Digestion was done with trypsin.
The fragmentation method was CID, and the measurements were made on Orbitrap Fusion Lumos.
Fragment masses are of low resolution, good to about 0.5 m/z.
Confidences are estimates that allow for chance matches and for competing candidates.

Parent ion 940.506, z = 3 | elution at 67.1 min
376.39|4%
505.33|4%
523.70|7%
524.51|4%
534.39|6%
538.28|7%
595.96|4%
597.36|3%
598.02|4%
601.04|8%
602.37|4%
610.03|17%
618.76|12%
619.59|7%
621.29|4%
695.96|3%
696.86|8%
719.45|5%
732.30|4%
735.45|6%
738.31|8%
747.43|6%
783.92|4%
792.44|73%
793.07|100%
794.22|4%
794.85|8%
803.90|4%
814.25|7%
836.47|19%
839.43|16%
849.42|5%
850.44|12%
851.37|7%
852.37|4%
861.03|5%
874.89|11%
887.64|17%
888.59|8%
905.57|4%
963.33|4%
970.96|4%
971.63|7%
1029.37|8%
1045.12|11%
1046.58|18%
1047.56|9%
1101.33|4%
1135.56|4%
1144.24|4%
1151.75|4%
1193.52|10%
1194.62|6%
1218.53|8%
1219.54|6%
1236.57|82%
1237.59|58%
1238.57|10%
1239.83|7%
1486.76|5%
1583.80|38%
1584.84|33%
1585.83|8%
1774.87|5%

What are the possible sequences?
EDSWTLFK[TMT6plex]PPPVFPVDNSSAK[TMT6plex]
Reliability: 99%

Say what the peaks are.
ion	m/z
y1+	376.39
y3+	534.39
y4+	621.29
y5+	735.45
y6+	850.44
y8+	1046.58
y8++	523.70
y9+	1193.52
y9++	597.36
y12+	1486.76
y13+	1583.80
y13++	792.44
y14++	970.96
y15+++	696.86
y16++	1101.33
y17++	1151.75
b6+	732.30
b8+	1236.57
b8++	618.76
b13++	887.64
y8-NH3+	1029.37
b5-H2O+	601.04
b8-H2O+	1218.53
b8-H2O++	610.03
y8+ iso1	1047.56
y9+ iso1	1194.62
b8+ iso1	1237.59
y13+ iso1	1584.84

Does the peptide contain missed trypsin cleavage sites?
No missed sites.

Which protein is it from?
FMR1-interacting protein NUFIP2 (NUFIP2, Q7Z417), residues 331 to 351.

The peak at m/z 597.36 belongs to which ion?
That's y9++ at m/z 597.36, in other words the last 9 residues (FPVDNSSAK), charge 2+.